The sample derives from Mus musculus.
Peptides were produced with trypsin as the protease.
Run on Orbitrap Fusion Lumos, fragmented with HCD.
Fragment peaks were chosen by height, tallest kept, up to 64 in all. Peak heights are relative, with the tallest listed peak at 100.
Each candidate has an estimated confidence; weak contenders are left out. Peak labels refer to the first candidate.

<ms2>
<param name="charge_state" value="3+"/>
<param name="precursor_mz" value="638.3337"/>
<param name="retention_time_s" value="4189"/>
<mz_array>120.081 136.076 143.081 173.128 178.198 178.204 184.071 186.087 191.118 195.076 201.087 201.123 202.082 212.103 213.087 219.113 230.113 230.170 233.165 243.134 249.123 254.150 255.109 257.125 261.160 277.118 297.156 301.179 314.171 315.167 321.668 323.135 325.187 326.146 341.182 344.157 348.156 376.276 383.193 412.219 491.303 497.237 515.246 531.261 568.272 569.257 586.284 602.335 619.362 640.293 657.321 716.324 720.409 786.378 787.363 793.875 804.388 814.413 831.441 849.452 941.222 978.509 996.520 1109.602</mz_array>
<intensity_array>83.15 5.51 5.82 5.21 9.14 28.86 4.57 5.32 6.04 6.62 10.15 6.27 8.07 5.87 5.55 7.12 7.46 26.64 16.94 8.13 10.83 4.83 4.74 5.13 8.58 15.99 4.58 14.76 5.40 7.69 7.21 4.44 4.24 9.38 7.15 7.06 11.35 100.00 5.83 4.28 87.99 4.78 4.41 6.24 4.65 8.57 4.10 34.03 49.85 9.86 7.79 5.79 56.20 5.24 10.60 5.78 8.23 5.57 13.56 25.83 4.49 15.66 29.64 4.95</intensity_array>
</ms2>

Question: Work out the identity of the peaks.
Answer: 376.276 [y1], 491.303 [y2], 619.362 [y3], 720.409 [y4], 849.452 [y5], 996.520 [y6], 1109.602 [y7], 143.081 [b2], 257.125 [b3], 344.157 [b4], 586.284 [b6], 657.321 [b7], 804.388 [b8], 602.335 [y3-NH3], 301.179 [y3-H2O++], 831.441 [y5-H2O], 978.509 [y6-H2O], 326.146 [b4-H2O], 568.272 [b6-H2O], 569.257 [b6-NH3], 640.293 [b7-NH3], 786.378 [b8-H2O], 787.363 [b8-NH3], 173.128 [internal SL-CO], 184.071 [internal NS-H2O], 186.087 [internal AN], 191.118 [internal AF-CO], 201.087 [internal EA], 201.123 [internal SL], 202.082 [internal NS], 212.103 [internal TQ-H2O], 219.113 [internal AF], 230.113 [internal TQ], 233.165 [internal FI-CO], 243.134 [internal LE], 249.123 [internal FE-CO], 261.160 [internal FI], 277.118 [internal FE], 297.156 [internal NSL-H2O], 314.171 [internal LEA], 315.167 [internal NSL], 348.156 [internal EAF], 120.081 [imm(F)], 230.170 [whole tag]

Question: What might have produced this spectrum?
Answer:
  AANSLEAFIFETQDK(tmt) | 99%